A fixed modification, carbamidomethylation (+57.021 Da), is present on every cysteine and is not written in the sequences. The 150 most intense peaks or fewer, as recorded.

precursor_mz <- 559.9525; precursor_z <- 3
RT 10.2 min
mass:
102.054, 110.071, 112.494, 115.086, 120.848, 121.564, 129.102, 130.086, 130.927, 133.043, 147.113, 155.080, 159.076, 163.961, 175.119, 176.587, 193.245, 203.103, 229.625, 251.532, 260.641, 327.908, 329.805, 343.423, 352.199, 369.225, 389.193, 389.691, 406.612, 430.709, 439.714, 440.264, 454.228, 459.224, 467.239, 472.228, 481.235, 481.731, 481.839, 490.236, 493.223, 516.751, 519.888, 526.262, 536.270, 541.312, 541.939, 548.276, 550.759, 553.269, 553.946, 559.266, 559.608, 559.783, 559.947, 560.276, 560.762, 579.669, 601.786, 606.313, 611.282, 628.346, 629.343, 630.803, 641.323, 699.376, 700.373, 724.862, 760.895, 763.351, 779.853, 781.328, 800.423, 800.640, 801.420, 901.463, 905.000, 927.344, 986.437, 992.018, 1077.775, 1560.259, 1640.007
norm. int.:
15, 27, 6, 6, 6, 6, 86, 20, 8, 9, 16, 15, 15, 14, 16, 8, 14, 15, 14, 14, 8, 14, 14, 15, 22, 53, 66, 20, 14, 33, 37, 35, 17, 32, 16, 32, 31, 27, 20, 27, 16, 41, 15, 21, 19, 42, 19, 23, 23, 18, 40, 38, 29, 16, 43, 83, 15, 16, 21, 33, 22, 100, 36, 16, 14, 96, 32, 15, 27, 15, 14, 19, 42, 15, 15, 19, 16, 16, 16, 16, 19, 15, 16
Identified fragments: [(628.35, "y6"), (699.38, "y7"), (389.19, "b8++"), (369.23, "y3"), (800.42, "y8"), (541.31, "y5"), (516.75, "b11-H2O++"), (553.95, "parent-H2O+++"), (439.71, "b9++"), (440.26, "y4"), (606.31, "b6"), (430.71, "b9-H2O++"), (700.37, "y7 iso1"), (481.24, "b10-H2O++"), (481.73, "b10-NH3++"), (490.24, "b10++"), (110.07, "Imm-H"), (352.20, "y3-NH3"), (611.28, "b13-NH3++"), (389.69, "b8++ iso1"), (901.46, "y9"), (536.27, "y16+++"), (175.12, "y1"), (801.42, "y8 iso1"), (159.08, "b2"), (203.10, "TT internal")]
Match: ASGRPHGNTTASTAPPR (prob. 0.99)
Mods: none; Monoisotopic mass: 1676.8343 Da; Matched intensity: 45%; Order not fixed by the main ion series: G3-H6, G7-N8

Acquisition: The sample: run type: standard. The spectra were recorded with HCD fragmentation. Source: synthetic peptides.